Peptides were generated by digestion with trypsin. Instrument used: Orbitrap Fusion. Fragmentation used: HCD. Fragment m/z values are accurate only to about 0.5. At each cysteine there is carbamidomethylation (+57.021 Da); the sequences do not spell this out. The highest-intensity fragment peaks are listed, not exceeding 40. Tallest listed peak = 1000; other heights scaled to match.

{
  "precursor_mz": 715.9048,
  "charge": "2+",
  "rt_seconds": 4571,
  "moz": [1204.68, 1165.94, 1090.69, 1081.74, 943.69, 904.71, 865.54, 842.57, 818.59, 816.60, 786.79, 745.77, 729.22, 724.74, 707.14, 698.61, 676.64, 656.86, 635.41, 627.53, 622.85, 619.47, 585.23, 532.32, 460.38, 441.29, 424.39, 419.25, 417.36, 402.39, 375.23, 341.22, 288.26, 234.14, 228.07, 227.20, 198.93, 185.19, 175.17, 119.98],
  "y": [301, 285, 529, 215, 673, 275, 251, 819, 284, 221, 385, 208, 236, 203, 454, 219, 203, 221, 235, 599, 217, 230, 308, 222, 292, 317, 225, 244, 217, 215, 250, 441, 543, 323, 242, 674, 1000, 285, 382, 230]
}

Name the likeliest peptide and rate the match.
ILNFTQSPIEIR
ID confidence: firm, 99%

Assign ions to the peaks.
842.57 = y7; 227.20 = b2; 943.69 = y8; 627.53 = y5; 288.26 = y2; 1090.69 = y9; 707.14 = p-H2O 2+; 341.22 = b3; 175.17 = y1; 1204.68 = y10; 460.38 = a4; 417.36 = y3